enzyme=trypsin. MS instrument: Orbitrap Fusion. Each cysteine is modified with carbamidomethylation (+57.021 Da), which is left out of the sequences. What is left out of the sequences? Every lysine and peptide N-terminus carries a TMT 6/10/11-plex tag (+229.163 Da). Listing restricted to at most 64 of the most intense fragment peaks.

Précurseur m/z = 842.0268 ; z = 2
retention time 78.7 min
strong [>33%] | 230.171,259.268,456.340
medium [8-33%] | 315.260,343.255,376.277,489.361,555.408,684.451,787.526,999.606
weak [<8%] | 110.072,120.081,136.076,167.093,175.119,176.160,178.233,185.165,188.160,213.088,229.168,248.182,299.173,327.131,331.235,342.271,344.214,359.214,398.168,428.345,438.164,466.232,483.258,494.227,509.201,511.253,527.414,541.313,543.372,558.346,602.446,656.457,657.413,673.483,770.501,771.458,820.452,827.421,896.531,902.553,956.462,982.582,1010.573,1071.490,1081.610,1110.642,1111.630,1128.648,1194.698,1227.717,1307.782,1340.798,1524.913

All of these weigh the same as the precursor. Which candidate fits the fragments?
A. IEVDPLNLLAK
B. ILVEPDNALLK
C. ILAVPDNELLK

B.

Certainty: 99%
Matched peaks: 213.088 [int. PD]; 230.171 [tag ion]; 299.173 [int. NAL]; 315.260 [a1]; 327.131 [int. PDN]; 343.255 [b1]; 376.277 [y1]; 398.168 [int. PDNA]; 428.345 [a2]; 456.340 [b2]; 489.361 [y2]; 511.253 [int. PDNAL]; 527.414 [a3]; 555.408 [b3]; 602.446 [y3]; 656.457 [y4-NH3]; 673.483 [y4]; 684.451 [b4]; 770.501 [y5-NH3]; 787.526 [y5]; 896.531 [b6]; 902.553 [y6]; 982.582 [y7-NH3]; 999.606 [y7]; 1010.573 [b7]; 1081.610 [b8]; 1110.642 [y8-H2O]; 1111.630 [y8-NH3]; 1128.648 [y8]; 1194.698 [b9]; 1227.717 [y9]; 1307.782 [b10]; 1340.798 [y10]